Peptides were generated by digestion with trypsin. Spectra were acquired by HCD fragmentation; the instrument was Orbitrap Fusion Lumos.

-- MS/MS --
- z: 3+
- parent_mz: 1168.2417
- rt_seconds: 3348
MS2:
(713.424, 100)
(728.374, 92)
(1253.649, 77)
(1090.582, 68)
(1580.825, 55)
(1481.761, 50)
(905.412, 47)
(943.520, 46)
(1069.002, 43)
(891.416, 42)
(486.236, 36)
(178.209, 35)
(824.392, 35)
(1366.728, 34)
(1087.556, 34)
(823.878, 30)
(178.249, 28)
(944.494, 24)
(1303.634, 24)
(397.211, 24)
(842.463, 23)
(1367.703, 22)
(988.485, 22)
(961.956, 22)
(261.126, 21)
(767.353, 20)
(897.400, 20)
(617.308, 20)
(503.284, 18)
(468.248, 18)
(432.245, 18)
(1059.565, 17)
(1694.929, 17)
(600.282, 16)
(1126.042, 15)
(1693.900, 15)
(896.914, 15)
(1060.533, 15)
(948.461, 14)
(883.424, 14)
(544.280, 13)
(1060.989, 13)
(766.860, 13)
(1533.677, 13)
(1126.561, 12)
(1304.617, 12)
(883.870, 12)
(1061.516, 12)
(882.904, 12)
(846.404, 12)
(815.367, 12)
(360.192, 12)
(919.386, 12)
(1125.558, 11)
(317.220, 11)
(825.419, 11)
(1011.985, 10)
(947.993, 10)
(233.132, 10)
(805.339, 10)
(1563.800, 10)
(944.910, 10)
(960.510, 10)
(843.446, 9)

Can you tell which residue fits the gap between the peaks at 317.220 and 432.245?
It works out to 115.025, which fits aspartate (D) (residue mass 115.027).

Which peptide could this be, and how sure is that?
VRDDGGKPYVTDNDNYIVDLYFTEPIADAVK (confidence 0.99)

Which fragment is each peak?
713.424 y7
728.374 b7
1253.649 y11
1090.582 y10
1580.825 y14
1481.761 y13
905.412 b16^2+
943.520 y9
1069.002 b19^2+
486.236 b4
1366.728 y12
1087.556 b10
823.878 b15^2+
1303.634 b12
397.211 int PIAD
842.463 y8
988.485 b9
961.956 b17^2+
261.126 int PY
503.284 y5
468.248 int PIADA
432.245 y4
1059.565 a10
600.282 b6
1693.900 y15
544.280 b10^2+
766.860 b14^2+
815.367 b15-NH3^2+
360.192 int PYV
1125.558 b20^2+
317.220 y3
825.419 b8
1563.800 y14-NH3

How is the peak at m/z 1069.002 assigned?
The ion b19^2+ accounts for m/z 1069.002: the first 19 residues (VRDDGGKPYVTDNDNYIVD), charge 2+.

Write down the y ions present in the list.
y3, y4, y5, y7, y8, y9, y10, y11, y12, y13, y14 and y15.